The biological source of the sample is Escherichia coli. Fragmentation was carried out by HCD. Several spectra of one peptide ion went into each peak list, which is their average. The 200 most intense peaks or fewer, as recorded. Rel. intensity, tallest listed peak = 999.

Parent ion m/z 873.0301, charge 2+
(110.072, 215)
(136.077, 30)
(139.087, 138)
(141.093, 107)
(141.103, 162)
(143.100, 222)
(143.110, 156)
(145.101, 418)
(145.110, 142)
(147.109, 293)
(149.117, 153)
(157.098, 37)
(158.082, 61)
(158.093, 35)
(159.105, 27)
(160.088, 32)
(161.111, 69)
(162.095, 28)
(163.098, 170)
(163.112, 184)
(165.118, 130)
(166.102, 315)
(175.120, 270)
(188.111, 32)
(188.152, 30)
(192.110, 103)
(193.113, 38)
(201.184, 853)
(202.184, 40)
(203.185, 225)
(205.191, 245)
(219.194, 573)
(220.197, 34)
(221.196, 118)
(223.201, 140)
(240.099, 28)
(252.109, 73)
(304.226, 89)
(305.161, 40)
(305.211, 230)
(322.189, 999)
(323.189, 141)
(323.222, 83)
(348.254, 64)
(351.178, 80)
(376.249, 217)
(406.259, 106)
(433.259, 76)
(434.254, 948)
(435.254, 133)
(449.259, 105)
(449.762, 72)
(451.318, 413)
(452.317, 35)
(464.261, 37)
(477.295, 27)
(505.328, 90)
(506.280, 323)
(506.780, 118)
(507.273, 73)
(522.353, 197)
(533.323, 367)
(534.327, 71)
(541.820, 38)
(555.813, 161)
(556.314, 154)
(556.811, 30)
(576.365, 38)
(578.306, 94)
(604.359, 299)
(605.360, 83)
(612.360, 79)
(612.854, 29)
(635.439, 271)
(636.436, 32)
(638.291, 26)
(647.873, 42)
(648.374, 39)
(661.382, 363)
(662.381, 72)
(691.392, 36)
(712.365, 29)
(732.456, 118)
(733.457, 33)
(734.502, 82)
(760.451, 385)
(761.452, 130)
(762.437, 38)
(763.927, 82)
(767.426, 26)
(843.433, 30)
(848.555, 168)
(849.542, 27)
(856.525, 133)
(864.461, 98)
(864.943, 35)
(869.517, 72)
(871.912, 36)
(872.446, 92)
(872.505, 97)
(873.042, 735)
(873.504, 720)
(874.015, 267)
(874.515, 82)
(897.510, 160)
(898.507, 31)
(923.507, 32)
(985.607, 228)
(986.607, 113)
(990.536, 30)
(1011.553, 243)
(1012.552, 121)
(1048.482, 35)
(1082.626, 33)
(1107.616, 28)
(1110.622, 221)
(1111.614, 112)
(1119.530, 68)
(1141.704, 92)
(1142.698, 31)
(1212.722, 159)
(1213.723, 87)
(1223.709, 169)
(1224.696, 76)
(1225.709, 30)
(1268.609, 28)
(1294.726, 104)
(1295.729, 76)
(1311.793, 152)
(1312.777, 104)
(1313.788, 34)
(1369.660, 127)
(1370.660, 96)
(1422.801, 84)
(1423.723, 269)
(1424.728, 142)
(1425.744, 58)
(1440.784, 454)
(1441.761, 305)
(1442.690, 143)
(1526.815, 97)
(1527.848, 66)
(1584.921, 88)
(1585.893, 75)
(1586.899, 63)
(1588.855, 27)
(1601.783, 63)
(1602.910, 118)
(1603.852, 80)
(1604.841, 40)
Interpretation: (+304.21)-EVAGVHNVLAK(+304.21), very high, 99%
Calculated mass: 1744.0457 Da
Intensity explained: 40%
Source protein: Small ribosomal subunit protein uS5 (rpsE, P0A7W1)
Location: 116-126
Order taken from the database: none
Assignments: Imm-H = 110.072, whole tag = 305.211, VHN internal = 351.178, a1 = 406.259, b1 = 434.254, b1+i = 435.254, b6²⁺ = 449.259, b6²⁺+i = 449.762, y1 = 451.318, y1+i = 452.317, HNVL internal = 464.261, a2 = 505.328, b7²⁺ = 506.280, b7²⁺+i = 506.780, b7²⁺+2i = 507.273, y2 = 522.353, b2 = 533.323, b2+i = 534.327, b8²⁺ = 555.813, b8²⁺+i = 556.314, b8²⁺+2i = 556.811, a3 = 576.365, b3 = 604.359, b3+i = 605.360, b9²⁺ = 612.360, b9²⁺+i = 612.854, y3 = 635.439, y3+i = 636.436, b10²⁺ = 647.873, b10²⁺+i = 648.374, b4 = 661.382, b4+i = 662.381, a5 = 732.456, a5+i = 733.457, y4 = 734.502, b5 = 760.451, b5+i = 761.452, y5 = 848.555, a6 = 869.517, b6 = 897.510, b6+i = 898.507, y6 = 985.607, y6+i = 986.607, b7 = 1011.553, b7+i = 1012.552, a8 = 1082.626, b8 = 1110.622, b8+i = 1111.614, y8 = 1141.704, y8+i = 1142.698, y9 = 1212.722, y9+i = 1213.723, b9 = 1223.709, b9+i = 1224.696, b9+2i = 1225.709, b10 = 1294.726, b10+i = 1295.729, y10 = 1311.793, y10+i = 1312.777, y10+2i = 1313.788